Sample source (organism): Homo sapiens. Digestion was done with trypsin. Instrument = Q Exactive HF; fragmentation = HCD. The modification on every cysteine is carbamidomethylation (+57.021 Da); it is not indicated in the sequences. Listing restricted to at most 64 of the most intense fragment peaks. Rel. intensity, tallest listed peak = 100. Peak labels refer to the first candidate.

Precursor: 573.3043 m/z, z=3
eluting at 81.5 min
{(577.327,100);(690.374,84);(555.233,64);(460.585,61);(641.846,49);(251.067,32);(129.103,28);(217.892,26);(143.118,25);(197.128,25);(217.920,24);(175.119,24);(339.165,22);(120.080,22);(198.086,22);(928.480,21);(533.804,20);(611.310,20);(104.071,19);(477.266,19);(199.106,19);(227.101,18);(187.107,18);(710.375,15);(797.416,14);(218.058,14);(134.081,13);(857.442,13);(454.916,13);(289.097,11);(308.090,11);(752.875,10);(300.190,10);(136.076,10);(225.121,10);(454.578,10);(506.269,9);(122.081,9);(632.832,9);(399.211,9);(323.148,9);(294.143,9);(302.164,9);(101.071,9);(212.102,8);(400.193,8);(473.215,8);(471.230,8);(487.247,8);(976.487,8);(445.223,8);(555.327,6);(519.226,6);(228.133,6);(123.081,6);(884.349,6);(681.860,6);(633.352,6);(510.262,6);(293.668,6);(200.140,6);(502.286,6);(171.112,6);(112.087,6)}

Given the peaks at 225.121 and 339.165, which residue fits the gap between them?
The difference is 114.044, which corresponds to asparagine (N), residue mass 114.043.

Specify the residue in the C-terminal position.
Arginine, written R.

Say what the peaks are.
175.119: y1, 293.668: y6^2, 797.416: y9, 399.211: y9^2, 477.266: y10^2, 533.804: y11^2, 577.327: y12^2, 641.846: y13^2, 690.374: y14^2, 460.585: y14^3, 225.121: b2, 339.165: b3, 632.832: y13-18^2, 681.860: y14-17^2, 197.128: a2, 212.102: int(PGG), 228.133: int(GGL), 101.071: Imm-Q, 112.087: Imm-R-17

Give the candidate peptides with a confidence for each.
* (pyro)-QLNPESIRPGGPGGLSR	99%